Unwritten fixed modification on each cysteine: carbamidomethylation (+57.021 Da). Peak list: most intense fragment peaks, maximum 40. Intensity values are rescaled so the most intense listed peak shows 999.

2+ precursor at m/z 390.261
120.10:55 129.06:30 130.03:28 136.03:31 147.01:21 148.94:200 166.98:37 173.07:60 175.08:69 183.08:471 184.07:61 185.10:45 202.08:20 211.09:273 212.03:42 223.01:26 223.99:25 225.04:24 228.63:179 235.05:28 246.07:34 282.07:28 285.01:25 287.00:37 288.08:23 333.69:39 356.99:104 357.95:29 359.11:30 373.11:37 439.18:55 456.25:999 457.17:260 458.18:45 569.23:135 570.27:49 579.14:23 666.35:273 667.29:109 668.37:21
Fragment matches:
  456.25 y4
  183.08 a2
  211.09 b2
  666.35 y6
  457.17 y4 isotope
  228.63 y4++
  569.23 y5
  667.29 y6 isotope
  175.08 y1
  439.18 y4-NH3
  570.27 y5 isotope
  333.69 y6++
  246.07 y2
  359.11 y3
Sequences that fit: {"IPIPIAR": "35%", "LPIPLAR": "30%", "LPLPLAR": "30%"}
Mass alone cannot separate the I and L versions.
Neutral mass: 778.507 Da

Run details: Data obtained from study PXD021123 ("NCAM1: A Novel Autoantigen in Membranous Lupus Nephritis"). Sampled organism(s): Homo sapiens. Sample conditions: material: frozen kidney biopsy tissue; extract: IgG co-immunoprecipitation (protein G beads). The protease here was trypsin. What were the spectra measured on? Orbitrap Fusion Lumos. The fragment scans are low resolution (about ±0.5 m/z).